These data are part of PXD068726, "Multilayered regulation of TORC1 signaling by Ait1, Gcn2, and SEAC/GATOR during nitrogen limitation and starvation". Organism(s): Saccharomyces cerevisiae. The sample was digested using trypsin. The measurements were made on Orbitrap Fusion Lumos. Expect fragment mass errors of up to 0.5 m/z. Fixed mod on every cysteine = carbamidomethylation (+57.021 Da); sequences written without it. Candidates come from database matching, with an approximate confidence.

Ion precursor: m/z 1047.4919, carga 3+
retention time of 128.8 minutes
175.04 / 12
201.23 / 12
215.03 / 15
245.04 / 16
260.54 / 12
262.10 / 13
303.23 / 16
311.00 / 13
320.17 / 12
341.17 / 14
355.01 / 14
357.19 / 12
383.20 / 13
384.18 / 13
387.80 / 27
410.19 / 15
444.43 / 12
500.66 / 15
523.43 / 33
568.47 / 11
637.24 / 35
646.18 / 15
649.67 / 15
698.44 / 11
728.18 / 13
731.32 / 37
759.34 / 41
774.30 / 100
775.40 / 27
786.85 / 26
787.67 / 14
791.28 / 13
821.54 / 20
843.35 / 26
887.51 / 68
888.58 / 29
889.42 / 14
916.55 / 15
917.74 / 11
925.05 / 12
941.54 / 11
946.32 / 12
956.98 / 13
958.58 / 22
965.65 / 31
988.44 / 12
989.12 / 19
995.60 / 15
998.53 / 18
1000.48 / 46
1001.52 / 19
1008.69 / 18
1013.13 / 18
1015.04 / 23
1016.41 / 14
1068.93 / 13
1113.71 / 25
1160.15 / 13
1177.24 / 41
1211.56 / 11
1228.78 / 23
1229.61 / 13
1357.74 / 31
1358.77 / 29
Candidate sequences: {"YRTGPAIQEES(+79.97)DNEIEDLLIHNFNSR": "confident, 98%"}
Molecular formula: C131H203N38O50P
Theoretical neutral mass: 3139.4248 Da
Precursor error: +9.3 ppm
Share of listed intensity explained: 54%
Bonds covered: 13 of 25
From protein: Zinc finger protein LEE1 (LEE1, Q02799)
Residues: 272-297
Protein's organism: Saccharomyces cerevisiae
Observed mass: 3139.454 Da
Residues the ladder does not order: Y1-R2, T3-A6, Q8-E9, E10-I15, F23-N24
Assigned peaks:
mz,ion
175.04,y1
262.10,y2
303.23,b2-17
320.17,b2
387.80,y6(2+)
444.43,b8(2+) or y7(2+)
523.43,y4
637.24,y5
646.18,b6
759.34,b7
774.30,y6
775.40,y6 M+1
786.85,b14-98(2+)
843.35,b15-98(2+)
887.51,y7 or b8
965.65,b17-98(2+)
998.53,y16(2+) or b9-18
1000.48,y8
1001.52,y8 M+1
1016.41,b9
1113.71,y9
1211.56,y10-17
1228.78,y10
1229.61,y10 M+1
1357.74,y11
1358.77,y11 M+1